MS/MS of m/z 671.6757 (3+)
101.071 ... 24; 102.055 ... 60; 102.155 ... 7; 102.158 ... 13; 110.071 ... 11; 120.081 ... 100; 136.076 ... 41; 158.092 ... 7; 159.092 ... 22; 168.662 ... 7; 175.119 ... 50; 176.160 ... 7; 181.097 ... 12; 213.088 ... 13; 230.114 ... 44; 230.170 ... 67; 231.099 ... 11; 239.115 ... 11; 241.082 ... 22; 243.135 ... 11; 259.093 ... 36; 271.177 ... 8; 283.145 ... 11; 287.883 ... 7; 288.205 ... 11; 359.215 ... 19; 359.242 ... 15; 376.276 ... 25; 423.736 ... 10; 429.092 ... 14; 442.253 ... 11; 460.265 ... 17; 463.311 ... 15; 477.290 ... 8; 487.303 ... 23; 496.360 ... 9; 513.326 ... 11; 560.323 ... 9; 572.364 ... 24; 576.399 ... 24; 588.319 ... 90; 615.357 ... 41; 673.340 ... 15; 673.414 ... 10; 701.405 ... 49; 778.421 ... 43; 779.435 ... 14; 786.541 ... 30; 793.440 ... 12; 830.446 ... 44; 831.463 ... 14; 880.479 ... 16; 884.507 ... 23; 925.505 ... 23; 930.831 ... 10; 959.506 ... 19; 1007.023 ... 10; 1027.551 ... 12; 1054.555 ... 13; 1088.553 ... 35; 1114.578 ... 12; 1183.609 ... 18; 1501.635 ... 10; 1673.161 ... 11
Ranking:
1. [+229.1629]-ETQLEEEFYQQALR [almost certain, 99%]
Modified residues: a TMT 6/10/11-plex tag on the N-terminus | Formula: C86[13C]4H138N21[15N]O30 | Precursor error: -0.1 ppm | Share of listed intensity explained: 67% | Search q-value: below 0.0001 | Protein's organism: Rattus norvegicus | Measured neutral mass: 2012.005 Da | Order taken from the database: none
What each peak is:
101.071 ... 24 imm(Q); 102.055 ... 60 imm(E); 102.155 ... 7 ?; 102.158 ... 13 ?; 110.071 ... 11 ?; 120.081 ... 100 imm(F); 136.076 ... 41 imm(Y); 158.092 ... 7 y1-NH3; 159.092 ... 22 ?; 168.662 ... 7 ?; 175.119 ... 50 y1; 176.160 ... 7 ?; 181.097 ... 12 ?; 213.088 ... 13 ?; 230.114 ... 44 int TQ; 230.170 ... 67 intact tag; 231.099 ... 11 int EE-CO; 239.115 ... 11 ?; 241.082 ... 22 int EE-H2O; 243.135 ... 11 int LE; 259.093 ... 36 int EE; 271.177 ... 8 y2-NH3; 283.145 ... 11 ?; 287.883 ... 7 ?; 288.205 ... 11 y2; 359.215 ... 19 b1; 359.242 ... 15 y3; 376.276 ... 25 ?; 423.736 ... 10 ?; 429.092 ... 14 ?; 442.253 ... 11 b2-H2O; 460.265 ... 17 b2; 463.311 ... 15 ?; 477.290 ... 8 ?; 487.303 ... 23 y4; 496.360 ... 9 ?; 513.326 ... 11 ?; 560.323 ... 9 a3; 572.364 ... 24 ?; 576.399 ... 24 ?; 588.319 ... 90 b3; 615.357 ... 41 y5; 673.340 ... 15 ?; 673.414 ... 10 a4; 701.405 ... 49 b4; 778.421 ... 43 y6; 779.435 ... 14 ?; 786.541 ... 30 ?; 793.440 ... 12 ?; 830.446 ... 44 b5; 831.463 ... 14 ?; 880.479 ... 16 ?; 884.507 ... 23 ?; 925.505 ... 23 y7; 930.831 ... 10 ?; 959.506 ... 19 b6; 1007.023 ... 10 ?; 1027.551 ... 12 ?; 1054.555 ... 13 y8; 1088.553 ... 35 b7; 1114.578 ... 12 ?; 1183.609 ... 18 ?; 1501.635 ... 10 ?; 1673.161 ... 11 ?

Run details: Sample origin: Rattus norvegicus. The study asks how glucose stimulation changes protein phosphorylation and kinase activity over time in insulin-secreting rat beta-cells. INS-1E cells were exposed to high glucose (16.7 mM) or kept at low glucose (2.5 mM) for 5, 30 and 60 min. Samples were TMT10plex-multiplexed, so each run holds several conditions, and both phospho-enriched and non-enriched fractions were analysed. The sample: strain: INS-1E; material: cell lysate; medium: Krebs-Ringer bicarbonate HEPES buffer; multiplexed conditions: high glucose 16.7 mM and low glucose 2.5 mM at 5, 30 and 60 min. The enzyme used for digestion was trypsin. Spectra from LTQ Orbitrap Elite.